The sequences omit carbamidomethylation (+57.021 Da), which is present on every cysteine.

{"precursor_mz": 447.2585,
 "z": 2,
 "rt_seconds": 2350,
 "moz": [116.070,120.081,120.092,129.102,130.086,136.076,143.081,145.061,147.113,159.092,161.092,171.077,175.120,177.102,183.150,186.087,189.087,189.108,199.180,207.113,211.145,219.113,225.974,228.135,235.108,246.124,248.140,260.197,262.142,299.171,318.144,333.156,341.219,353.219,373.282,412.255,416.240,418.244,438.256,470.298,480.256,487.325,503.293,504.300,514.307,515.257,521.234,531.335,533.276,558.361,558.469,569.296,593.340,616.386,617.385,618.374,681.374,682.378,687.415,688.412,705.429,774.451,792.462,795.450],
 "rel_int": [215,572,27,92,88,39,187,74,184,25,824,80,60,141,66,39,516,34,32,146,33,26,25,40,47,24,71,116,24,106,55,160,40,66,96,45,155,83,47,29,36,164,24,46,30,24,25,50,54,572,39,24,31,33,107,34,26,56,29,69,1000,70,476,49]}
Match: TSFANLLK
Est. probability: 99%
Alternatives: none found
Share of listed intensity explained: 73%; Cleavages seen: 7 of 7; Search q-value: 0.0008; Observed mass: 892.502 Da; Residues whose order the peaks leave open: none
Fragment annotation: 120.081 immonium F | 129.102 y1-18 | 130.086 y1-17 | 147.113 y1 | 161.092 a2 | 171.077 b2-18 | 186.087 internal AN | 189.087 b2 | 207.113 internal SF-28 | 219.113 internal FA | 228.135 internal NL | 235.108 internal SF | 260.197 y2 | 299.171 internal ANL | 318.144 b3-18 | 333.156 internal FAN | 341.219 internal NLL | 353.219 y6^2+ | 373.282 y3 | 412.255 internal ANLL | 438.256 p-18^2+ | 470.298 y4-17 | 487.325 y4 | 521.234 b5 | 558.361 y5 | 705.429 y6 | 774.451 y7-18 | 792.462 y7

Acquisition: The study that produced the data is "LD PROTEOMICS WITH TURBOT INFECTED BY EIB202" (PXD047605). The sample was prepared from Scophthalmus maximus. Recorded for this sample: material: liver lipid droplets; time: 48 hours post-injection; treatment: PBS injection (control). For digestion, trypsin was used. Fragmentation was carried out by HCD, with Q Exactive HF as the instrument.